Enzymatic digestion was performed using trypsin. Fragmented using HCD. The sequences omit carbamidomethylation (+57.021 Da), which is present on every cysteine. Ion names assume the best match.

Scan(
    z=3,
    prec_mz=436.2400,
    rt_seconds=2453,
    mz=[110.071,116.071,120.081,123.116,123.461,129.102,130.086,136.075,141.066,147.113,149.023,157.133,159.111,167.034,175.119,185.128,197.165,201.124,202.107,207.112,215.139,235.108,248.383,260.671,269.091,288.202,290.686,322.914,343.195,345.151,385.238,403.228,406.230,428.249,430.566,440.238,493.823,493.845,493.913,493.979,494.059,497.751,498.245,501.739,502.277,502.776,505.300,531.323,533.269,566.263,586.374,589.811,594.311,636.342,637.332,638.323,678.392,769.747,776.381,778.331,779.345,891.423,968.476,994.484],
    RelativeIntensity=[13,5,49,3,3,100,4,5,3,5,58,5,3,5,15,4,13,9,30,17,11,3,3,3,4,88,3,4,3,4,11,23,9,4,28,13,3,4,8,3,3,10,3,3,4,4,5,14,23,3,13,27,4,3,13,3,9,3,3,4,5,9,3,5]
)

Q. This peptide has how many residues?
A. A total of 11 residues.

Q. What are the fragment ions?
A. 175.119 is y1 +R; 288.202 is y2 +L; 403.228 is y3 +D; 531.323 is y4 +K; 678.392 is y5 +F; 440.238 is y7^2 +SN; 994.484 is y8 +D; 497.751 is y8^2; 533.269 is y9^2 +A; 589.811 is y10^2 +L; 428.249 is b4; 430.566 is p-NH3^3; 157.133 is int LA-CO; 185.128 is int LA; 120.081 is Imm-F

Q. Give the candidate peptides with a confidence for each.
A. KLADSNFKDLR (99%)

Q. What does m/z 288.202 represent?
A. Peak m/z 288.202 -> y2: the last 2 residues (LR), charge 1+.

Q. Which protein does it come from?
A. Prominin-1 (PROM1, O43490), residues 192 to 202.

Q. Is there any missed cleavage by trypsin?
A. The chain stayed uncut after K1 and K8, which makes 2.

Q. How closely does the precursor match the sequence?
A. The expected m/z is 436.2420, making the error -4.5 ppm.